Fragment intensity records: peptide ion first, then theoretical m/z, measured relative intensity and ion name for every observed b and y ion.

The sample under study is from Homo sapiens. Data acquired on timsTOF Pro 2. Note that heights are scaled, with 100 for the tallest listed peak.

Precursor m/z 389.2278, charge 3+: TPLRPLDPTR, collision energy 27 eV
349.695=78 y6++
373.219=98 y3
427.746=100 y7++
484.288=56 y8++
488.246=44 y4
532.814=89 y9++
601.330=42 y5
698.383=51 y6
793.457=14 b7

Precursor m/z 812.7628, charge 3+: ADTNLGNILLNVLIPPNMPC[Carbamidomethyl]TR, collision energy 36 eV
438.197=100 y7++
486.723=77 y8++
515.246=26 b5
533.250=46 y4
543.265=47 y9++
572.267=36 b6
686.310=19 b7
778.333=26 y6
799.394=34 b8
875.386=11 y7
912.479=37 b9
972.439=82 y8
1025.563=25 b10
1085.523=10 y9
1139.605=34 b11
1198.607=26 y10
1238.674=33 b12
1351.758=15 b13

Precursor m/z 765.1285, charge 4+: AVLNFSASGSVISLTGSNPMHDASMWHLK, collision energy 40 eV
260.197=45 y2
397.256=31 y3
398.240=28 b4
401.207=30 y6++
494.239=61 y8++
545.308=41 b5
583.335=72 y4
632.340=29 b6
676.816=56 y11++
703.377=86 b7
714.376=21 y5
733.837=61 y12++
777.353=30 y13++
790.409=31 b8
801.408=100 y6
805.864=70 y14++
847.431=42 b9
856.388=55 y15++
872.445=34 y7
912.930=49 y16++
934.463=39 b10
956.446=65 y17++
987.472=31 y8
1012.988=34 y18++
1033.531=38 b11
1124.531=17 y9
1255.571=13 y10
1352.624=30 y11
1447.779=5 b15
1466.667=23 y12

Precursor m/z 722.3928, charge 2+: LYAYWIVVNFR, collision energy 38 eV
277.155=32 b2
348.192=27 b3
436.230=32 y3
511.255=23 b4
535.299=18 y4
634.367=65 y5
697.334=50 b5
747.451=97 y6
810.419=6 b6
909.487=15 b7
933.531=100 y7
1096.594=31 y8
1167.631=35 y9
1330.694=8 y10

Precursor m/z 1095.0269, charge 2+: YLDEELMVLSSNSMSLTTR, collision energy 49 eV
377.214=50 y3
490.298=100 y4
763.351=68 b6
795.403=86 y7
894.391=55 b7
993.460=53 b8
996.478=90 y9
1083.510=49 y10
1196.594=70 y11
1295.662=75 y12

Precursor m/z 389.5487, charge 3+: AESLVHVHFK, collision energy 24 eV
334.187=61 y5++
383.722=45 y6++
431.240=60 y3
483.780=52 y8++
530.309=89 y4
548.301=51 y9++
667.367=100 y5
766.436=36 y6
879.520=37 y7
966.552=32 y8

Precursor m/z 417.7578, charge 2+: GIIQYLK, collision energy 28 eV
260.197=90 y2
423.260=100 y3
551.319=66 y4
575.319=90 b5
664.403=40 y5

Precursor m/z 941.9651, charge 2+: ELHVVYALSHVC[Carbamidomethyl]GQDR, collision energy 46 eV
380.193=67 b3
475.226=59 y4
479.261=49 b4
578.330=100 b5
635.257=40 y5
734.325=60 y6
741.393=53 b6
812.430=54 b7
871.384=57 y7
925.514=53 b8
958.416=74 y8
1012.546=31 b9
1071.500=31 y9
1142.537=47 y10
1248.674=44 b11
1305.600=42 y11
1404.669=38 y12